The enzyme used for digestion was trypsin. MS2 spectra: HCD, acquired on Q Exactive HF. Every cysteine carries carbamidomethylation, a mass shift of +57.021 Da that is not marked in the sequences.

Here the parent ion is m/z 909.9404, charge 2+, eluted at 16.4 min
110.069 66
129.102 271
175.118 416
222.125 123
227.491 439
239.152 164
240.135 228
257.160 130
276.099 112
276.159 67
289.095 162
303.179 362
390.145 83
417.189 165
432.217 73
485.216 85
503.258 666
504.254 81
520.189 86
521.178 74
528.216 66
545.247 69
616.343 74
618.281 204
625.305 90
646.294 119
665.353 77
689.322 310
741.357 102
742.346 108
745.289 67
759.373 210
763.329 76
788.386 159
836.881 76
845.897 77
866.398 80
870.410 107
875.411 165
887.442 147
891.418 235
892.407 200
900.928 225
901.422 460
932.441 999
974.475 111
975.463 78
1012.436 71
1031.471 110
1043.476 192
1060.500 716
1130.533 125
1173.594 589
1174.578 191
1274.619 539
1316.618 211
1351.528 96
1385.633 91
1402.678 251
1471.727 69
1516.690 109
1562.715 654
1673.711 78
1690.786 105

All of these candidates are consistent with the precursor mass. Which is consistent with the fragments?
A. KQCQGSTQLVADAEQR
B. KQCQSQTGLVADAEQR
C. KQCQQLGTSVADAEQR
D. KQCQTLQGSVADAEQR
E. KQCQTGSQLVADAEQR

D
The b and y ions that match come to 17 for A, 17 for B, 18 for C, 24 for D and 19 for E.

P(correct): 99%
Peak annotations: 175.118 -> y1, 239.152 -> b2-H2O, 240.135 -> b2-NH3, 257.160 -> b2, 289.095 -> QC internal, 303.179 -> y2, 390.145 -> CQT internal, 417.189 -> b3, 432.217 -> y3, 503.258 -> y4, 528.216 -> b4-NH3, 545.247 -> b4, 618.281 -> y5, 646.294 -> b5, 689.322 -> y6, 741.357 -> b6-H2O, 742.346 -> b6-NH3, 759.373 -> b6, 788.386 -> y7, 836.881 -> y15-H2O²⁺, 845.897 -> y15²⁺, 870.410 -> b7-NH3, 875.411 -> y8, 887.442 -> b7, 900.928 -> prec-H2O²⁺, 901.422 -> prec-NH3²⁺, 932.441 -> y9, 1031.471 -> b9, 1043.476 -> y10-NH3, 1060.500 -> y10, 1173.594 -> y11, 1274.619 -> y12, 1316.618 -> b12, 1385.633 -> y13-NH3, 1402.678 -> y13, 1516.690 -> b14, 1562.715 -> y14, 1690.786 -> y15